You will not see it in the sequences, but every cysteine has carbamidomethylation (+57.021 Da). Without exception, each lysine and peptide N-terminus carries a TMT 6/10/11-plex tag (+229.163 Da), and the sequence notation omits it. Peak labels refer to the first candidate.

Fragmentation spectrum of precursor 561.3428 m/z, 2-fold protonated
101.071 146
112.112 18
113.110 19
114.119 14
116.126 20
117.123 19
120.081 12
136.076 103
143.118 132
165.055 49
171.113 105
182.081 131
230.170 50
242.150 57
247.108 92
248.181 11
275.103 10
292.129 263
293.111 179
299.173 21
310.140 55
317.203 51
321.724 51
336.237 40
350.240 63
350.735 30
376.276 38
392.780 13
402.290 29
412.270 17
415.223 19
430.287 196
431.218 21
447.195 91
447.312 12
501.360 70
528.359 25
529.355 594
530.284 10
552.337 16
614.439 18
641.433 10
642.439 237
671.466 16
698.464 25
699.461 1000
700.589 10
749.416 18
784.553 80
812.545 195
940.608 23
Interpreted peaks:
182.081	y1
310.140	y2
317.203	b1
430.287	b2
529.355	b3
642.439	b4
699.461	b5
812.545	b6
940.608	b7
292.129	y2-H2O
293.111	y2-NH3
402.290	a2
501.360	a3
671.466	a5
784.553	a6
552.337	prec-H2O++
143.118	IG-CO internal
171.113	IG internal
242.150	LQ internal
299.173	GLQ internal
101.071	imm. Q
136.076	imm. Y
230.170	intact tag
Peptide call: SLVIGLQY (99%)
Modifications: only the fixed ones
Chemical formula: C50[13C]4H89N10[15N]O14
Calculated monoisotopic mass: 1120.6695 Da
Intensity explained: 83%
Bond coverage: 7 of 7
Cleavage: one end was not made by the enzyme
Stretches of unproven order: none

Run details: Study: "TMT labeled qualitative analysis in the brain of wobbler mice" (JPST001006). Sampled organism(s): Mus musculus. Conditions of this sample: material: brain; tmt mix: wobbler and wild type; fraction: 5. Proteins were cut into peptides with trypsin. Which instrument? Q Exactive.